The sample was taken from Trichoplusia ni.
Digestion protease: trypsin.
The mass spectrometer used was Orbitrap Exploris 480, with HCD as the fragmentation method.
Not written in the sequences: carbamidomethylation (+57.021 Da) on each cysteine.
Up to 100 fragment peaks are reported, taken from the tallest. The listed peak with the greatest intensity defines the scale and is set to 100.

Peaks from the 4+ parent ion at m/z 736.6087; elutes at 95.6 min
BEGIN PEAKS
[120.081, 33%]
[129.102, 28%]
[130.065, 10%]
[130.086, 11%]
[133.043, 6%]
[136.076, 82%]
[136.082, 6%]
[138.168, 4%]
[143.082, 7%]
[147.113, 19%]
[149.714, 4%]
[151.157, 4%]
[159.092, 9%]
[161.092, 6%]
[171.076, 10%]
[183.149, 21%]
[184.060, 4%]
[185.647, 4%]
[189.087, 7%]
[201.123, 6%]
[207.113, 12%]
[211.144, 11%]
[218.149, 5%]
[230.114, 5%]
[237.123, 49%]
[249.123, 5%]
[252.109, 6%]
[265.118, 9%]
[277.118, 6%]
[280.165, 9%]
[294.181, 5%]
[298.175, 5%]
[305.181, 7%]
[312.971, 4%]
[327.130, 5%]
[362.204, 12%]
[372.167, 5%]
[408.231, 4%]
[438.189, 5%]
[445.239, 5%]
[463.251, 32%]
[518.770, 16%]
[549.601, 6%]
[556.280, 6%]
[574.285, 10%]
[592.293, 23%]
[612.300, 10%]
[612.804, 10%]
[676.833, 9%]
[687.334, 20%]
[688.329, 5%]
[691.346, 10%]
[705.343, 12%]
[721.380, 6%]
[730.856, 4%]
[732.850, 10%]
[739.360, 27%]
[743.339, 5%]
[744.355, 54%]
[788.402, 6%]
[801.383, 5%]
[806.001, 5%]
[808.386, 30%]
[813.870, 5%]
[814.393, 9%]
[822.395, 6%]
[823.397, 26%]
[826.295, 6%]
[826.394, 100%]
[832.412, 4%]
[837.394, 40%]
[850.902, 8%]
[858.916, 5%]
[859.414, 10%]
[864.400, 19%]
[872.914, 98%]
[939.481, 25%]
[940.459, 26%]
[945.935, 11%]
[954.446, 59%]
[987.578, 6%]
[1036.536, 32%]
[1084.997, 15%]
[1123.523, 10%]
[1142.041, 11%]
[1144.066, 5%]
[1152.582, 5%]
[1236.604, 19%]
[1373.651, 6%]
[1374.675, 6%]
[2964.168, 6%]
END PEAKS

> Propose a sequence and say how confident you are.
TYQTVCRDVLHNWAYPLSFETGSAK (confidence 99%)

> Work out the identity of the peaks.
120.081: imm. F | 129.102: y1-H2O+ | 130.086: y1-NH3+ | 133.043: imm. C(cam) | 136.076: imm. Y | 147.113: y1+ | 159.092: imm. W | 183.149: internal PL-CO | 201.123: y2-NH3+ | 211.144: internal PL | 218.149: y2+ | 230.114: internal QT | 237.123: a2+ | 249.123: internal FE-CO | 252.109: internal HN | 265.118: b2+ | 277.118: internal FE | 280.165: internal PLS-H2O | 298.175: internal PLS | 305.181: y3+ | 362.204: y4+ | 372.167: internal NWA | 438.189: internal HNW | 445.239: y5-H2O+ | 463.251: y5+ | 518.770: y10++ | 574.285: y6-H2O+ | 592.293: y6+ | 687.334: b11++ | 739.360: y7+ | 744.355: b12++ | 808.386: y8-H2O+ | 826.394: y8+ | 837.394: b13++ | 864.400: b14-NH3++ | 872.914: b14++ | 939.481: y9+ | 945.935: b15-NH3++ | 954.446: b15++ | 1036.536: y10+ | 1123.523: b9+ | 1236.604: b10+ | 1373.651: b11+

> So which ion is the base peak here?
The ion y8+ accounts for m/z 826.394: the last 8 residues (SFETGSAK), charge 1+.

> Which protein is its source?
Translation initiation factor eIF2B subunit epsilon (LOC113508379, A0A7E5X1X5), residues 275 to 299.